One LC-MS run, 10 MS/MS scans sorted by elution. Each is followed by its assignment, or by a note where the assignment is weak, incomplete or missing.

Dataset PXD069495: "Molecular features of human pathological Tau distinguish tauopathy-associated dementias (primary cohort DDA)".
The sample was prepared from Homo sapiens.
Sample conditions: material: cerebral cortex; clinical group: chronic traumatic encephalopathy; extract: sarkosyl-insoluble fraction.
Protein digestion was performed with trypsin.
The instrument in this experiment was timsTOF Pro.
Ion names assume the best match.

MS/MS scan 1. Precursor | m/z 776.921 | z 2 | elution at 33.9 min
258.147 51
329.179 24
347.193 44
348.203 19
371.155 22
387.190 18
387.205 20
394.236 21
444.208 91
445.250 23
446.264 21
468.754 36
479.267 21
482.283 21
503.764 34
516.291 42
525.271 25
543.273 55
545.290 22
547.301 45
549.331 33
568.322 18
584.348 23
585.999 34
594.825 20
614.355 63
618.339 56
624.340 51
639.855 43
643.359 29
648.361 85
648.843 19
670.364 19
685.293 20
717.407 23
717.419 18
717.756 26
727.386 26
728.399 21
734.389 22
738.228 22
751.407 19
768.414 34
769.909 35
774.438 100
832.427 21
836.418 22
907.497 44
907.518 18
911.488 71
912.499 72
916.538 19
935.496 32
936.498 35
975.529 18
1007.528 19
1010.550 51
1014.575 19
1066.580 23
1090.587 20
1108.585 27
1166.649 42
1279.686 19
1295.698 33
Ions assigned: 258.147: b2, 329.179: y3-H2O, 347.193: y3, 387.190: b3, 444.208: b4, 446.264: y4, 503.764: b10++, 525.271: b5-H2O, 543.273: b5, 545.290: b11-H2O++, 547.301: y5, 594.825: b12-H2O++, 618.339: y6, 624.340: b6-H2O, 648.361: y13++, 717.419: y7, 768.414: parent-NH3++, 774.438: y8, 836.418: b8, 907.497: a9, 911.488: y9, 912.499: y9 13C, 935.496: b9, 936.498: b9 13C, 1010.550: y10, 1166.649: y12, 1295.698: y13
Proposed sequence: (+27.99)-TKEGVVHGVATVAEK (prob. 60%); else TK(+27.99)EGVVHGVATVAEK (prob. 25%); else T(+27.99)KEGVVHGVATVAEK (prob. 5%)
Same sequence; the site is what is uncertain.

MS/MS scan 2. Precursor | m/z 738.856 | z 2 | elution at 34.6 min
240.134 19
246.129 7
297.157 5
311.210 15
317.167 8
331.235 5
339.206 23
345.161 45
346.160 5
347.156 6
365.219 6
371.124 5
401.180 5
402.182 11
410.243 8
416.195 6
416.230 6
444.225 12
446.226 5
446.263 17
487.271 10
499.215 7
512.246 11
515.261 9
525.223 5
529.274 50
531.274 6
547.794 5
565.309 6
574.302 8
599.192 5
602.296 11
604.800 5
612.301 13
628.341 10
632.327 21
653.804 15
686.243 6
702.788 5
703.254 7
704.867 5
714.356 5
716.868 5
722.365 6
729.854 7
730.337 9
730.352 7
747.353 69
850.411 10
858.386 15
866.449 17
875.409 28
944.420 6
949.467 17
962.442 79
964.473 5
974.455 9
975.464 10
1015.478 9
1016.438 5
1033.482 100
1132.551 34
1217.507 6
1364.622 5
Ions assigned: 317.167: a3, 331.235: y3, 345.161: b3, 402.182: internal GC(+71.04)VA, 416.230: a4, 444.225: b4, 446.263: y4, 487.271: a5, 515.261: b5, 574.302: a6, 602.296: b6, 632.327: y6, 653.804: y12++, 729.854: parent-H2O++, 730.337: parent-NH3++, 730.352: b7, 747.353: y7, 858.386: y8-NH3, 875.409: y8, 944.420: y9-H2O, 962.442: y9, 1015.478: y10-H2O, 1016.438: y10-NH3, 1033.482: y10, 1132.551: y11, 1217.507: b12
Proposed sequence: LGC(+71.04)VASQN(+0.98)GEDAIK (prob. 99%)

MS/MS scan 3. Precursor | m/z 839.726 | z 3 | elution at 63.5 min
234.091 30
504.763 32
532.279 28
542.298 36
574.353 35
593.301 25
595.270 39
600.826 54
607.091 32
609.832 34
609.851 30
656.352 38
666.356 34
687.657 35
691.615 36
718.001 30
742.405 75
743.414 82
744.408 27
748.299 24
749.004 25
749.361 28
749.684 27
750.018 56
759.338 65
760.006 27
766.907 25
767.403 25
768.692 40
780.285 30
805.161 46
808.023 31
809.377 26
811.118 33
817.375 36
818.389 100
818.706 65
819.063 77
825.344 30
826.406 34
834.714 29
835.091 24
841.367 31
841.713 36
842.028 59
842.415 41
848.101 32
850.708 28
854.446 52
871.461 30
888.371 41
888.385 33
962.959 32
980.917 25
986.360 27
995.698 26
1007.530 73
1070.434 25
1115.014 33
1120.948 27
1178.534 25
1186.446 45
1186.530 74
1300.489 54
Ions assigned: 595.270: b5, 600.826: y11-NH3++, 666.356: y12++, 742.405: y7, 818.389: parent-CH4SO+++, 888.371: b15++, 986.360: b8, 1007.530: y9, 1115.014: y19-NH3++, 1186.446: b10, 1300.489: b11
Proposed sequence: VDGWHEM(+15.99)DAENPLHQPSPSLNK (prob. 75%)

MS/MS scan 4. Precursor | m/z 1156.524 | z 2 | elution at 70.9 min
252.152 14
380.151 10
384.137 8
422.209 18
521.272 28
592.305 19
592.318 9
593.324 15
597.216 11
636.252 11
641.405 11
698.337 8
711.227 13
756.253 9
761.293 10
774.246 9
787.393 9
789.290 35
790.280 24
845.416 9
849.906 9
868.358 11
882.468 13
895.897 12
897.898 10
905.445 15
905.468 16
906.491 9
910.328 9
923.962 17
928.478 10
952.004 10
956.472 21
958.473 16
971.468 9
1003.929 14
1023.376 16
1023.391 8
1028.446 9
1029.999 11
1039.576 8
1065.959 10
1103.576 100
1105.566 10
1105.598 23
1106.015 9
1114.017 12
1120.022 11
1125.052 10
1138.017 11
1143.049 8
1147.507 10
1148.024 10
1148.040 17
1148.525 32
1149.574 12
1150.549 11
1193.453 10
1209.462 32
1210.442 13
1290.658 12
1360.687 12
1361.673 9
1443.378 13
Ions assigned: 384.137: b3-H2O, 422.209: y4, 521.272: y5, 592.318: y6, 789.290: b7, 905.468: y9, 1023.376: b9, 1039.576: y11-CH4SO, 1103.576: y11, 1147.507: parent-H2O++, 1148.024: parent-NH3++, 1209.462: b10, 1360.687: y13
Proposed sequence: HLC(+47.98)GDTNYAWPTAEIAVM(+15.99)GAK (prob. 35%)

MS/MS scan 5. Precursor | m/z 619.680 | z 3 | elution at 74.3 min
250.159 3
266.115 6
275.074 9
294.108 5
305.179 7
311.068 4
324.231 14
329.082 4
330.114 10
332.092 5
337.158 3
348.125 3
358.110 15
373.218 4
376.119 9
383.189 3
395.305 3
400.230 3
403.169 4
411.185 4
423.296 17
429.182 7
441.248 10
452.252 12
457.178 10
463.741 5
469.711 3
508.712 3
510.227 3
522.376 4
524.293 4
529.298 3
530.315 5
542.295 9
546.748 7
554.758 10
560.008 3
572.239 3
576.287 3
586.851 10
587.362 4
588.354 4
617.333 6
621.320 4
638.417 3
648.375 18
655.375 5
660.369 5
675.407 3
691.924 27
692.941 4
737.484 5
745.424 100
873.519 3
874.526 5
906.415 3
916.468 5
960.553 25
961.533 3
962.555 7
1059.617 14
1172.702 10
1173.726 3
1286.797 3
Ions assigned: 275.074: b2, 305.179: y3, 324.231: internal PIL, 348.125: a3, 358.110: b3-H2O, 373.218: y7++, 376.119: b3, 423.296: internal VPIL, 441.248: internal PPVF, 452.252: y4, 457.178: b4-H2O, 530.315: y10++, 542.295: internal PPVFT, 572.239: b5, 586.851: y11++, 648.375: y6, 691.924: y13++, 745.424: y7, 873.519: y8, 960.553: y9, 1059.617: y10, 1172.702: y11
Proposed sequence: (+27.99)-DMTVPILVSKPPVFTGK (prob. 85%)

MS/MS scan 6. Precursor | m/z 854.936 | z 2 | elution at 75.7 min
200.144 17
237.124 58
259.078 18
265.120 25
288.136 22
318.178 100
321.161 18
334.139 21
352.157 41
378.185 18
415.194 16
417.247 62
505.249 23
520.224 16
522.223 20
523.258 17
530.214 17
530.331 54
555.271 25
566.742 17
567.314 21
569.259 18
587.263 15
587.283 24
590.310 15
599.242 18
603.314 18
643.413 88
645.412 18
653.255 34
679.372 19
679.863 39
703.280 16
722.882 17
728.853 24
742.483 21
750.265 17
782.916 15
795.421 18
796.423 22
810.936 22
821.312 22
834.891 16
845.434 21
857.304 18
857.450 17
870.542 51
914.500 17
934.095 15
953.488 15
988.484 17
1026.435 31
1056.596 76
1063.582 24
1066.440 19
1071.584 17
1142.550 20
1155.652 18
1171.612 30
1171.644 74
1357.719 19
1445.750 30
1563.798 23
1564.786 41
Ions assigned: 237.124: a2, 265.120: b2, 318.178: y3, 334.139: b3-H2O, 417.247: y4, 520.224: b4-H2O, 530.331: y5, 643.413: y6, 653.255: b5, 679.372: y12++, 722.882: y13++, 742.483: y7, 750.265: b6-H2O, 821.312: b7-H2O, 870.542: y8, 1056.596: y10, 1066.440: b9, 1171.644: y11, 1357.719: y12
Proposed sequence: TYSWDN(+0.98)AQVILVGNK (prob. 50%); else TYSWDN(+0.98)AQVLLVGNK (prob. 50%)
Mass alone cannot separate the I and L versions.

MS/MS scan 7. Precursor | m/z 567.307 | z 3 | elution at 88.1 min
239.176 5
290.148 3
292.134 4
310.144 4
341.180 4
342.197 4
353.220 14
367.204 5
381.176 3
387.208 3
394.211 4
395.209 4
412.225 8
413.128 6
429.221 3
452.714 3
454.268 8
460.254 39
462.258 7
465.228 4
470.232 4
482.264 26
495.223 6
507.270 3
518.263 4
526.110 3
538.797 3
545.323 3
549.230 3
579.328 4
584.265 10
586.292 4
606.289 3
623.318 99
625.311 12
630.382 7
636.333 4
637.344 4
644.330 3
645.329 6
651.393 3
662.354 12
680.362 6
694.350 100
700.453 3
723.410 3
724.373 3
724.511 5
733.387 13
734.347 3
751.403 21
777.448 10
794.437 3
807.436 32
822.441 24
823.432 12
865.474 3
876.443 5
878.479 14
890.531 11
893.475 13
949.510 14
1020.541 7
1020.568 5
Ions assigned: 290.148: b3, 460.254: b5, 623.318: b6, 694.350: b7, 807.436: b8, 822.441: y7, 876.443: y8-NH3, 878.479: b9, 893.475: y8
Proposed sequence: AAFVAYALAFPRAFQG (prob. 60%)

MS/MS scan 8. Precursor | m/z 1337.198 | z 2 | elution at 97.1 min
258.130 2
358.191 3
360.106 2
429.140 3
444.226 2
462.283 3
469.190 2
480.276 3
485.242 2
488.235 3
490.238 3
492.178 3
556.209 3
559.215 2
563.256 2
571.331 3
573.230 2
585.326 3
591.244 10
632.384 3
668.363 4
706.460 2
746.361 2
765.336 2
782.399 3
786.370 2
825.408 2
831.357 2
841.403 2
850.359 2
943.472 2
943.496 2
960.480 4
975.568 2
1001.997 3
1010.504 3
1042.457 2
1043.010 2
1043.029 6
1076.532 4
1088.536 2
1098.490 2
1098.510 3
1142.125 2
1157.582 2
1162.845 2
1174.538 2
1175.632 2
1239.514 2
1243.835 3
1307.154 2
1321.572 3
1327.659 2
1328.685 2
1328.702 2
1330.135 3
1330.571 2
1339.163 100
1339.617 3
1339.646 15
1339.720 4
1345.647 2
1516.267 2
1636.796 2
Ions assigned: 490.238: b5, 668.363: y6, 746.361: b8, 960.480: b10, 1088.536: b12, 1142.125: y22++, 1328.685: parent-NH3++, 1345.647: b14
Proposed sequence: N(+0.98)GAFVNAATLGAQETPLHLVALYSSK (prob. 65%)

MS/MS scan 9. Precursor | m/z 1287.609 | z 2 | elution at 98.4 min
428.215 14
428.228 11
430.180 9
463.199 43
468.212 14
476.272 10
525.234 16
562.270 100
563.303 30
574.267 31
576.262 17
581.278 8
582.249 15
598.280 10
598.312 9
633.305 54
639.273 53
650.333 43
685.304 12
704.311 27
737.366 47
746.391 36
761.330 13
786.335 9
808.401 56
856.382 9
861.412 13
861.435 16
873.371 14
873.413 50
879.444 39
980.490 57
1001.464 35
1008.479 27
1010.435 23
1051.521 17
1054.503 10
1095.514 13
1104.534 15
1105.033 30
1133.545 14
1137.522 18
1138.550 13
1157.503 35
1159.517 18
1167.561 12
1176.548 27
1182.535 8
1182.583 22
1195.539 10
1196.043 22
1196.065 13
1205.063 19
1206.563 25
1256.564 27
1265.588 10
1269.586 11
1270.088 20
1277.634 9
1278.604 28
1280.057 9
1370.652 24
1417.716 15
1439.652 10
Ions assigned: 428.215: b4, 468.212: y5, 525.234: y6, 582.249: y7, 639.273: y8, 685.304: b6-H2O, 786.335: y9, 856.382: b8-NH3, 873.371: y10, 873.413: b8, 1001.464: b9, 1010.435: y11, 1095.514: b21-H2O++, 1104.534: b21++, 1105.033: b21++ 13C, 1157.503: y12, 1167.561: b23-H2O++, 1176.548: b23++, 1195.539: y23++, 1196.043: y23++ 13C, 1196.065: b24-H2O++, 1205.063: b24++, 1256.564: y13, 1278.604: parent-H2O++, 1417.716: b13
Proposed sequence: LADQC(+71.04)TGLQGFLVFHSFGGGTGSGF (prob. 99%)

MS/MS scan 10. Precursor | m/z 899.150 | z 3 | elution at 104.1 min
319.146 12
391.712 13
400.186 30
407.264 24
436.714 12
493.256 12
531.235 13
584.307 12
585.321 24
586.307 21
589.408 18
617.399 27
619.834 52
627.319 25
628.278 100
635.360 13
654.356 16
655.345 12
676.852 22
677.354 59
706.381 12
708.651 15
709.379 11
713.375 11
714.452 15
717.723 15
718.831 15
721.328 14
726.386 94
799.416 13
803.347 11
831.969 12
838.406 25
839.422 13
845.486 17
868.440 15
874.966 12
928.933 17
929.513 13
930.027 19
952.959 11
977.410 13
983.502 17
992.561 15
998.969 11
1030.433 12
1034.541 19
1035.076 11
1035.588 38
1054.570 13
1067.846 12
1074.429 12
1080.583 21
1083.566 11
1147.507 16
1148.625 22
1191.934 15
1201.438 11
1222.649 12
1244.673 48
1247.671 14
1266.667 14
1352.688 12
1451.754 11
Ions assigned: 400.186: y3, 407.264: internal VPIP, 531.235: y4, 586.307: internal PLPMF, 617.399: internal PIPVPL, 619.834: b12++, 628.278: y5, 635.360: internal PVPLPM, 676.852: b13++, 726.386: b14++, 838.406: y7, 929.513: b18++, 983.502: b9, 1034.541: y9, 1148.625: b22++, 1222.649: y23-NH3++, 1244.673: y11, 1266.667: y24++, 1352.688: b13, 1451.754: b14
Proposed sequence: YAHLVDVGQVGVNVPIPVPLPMFSF (prob. 90%)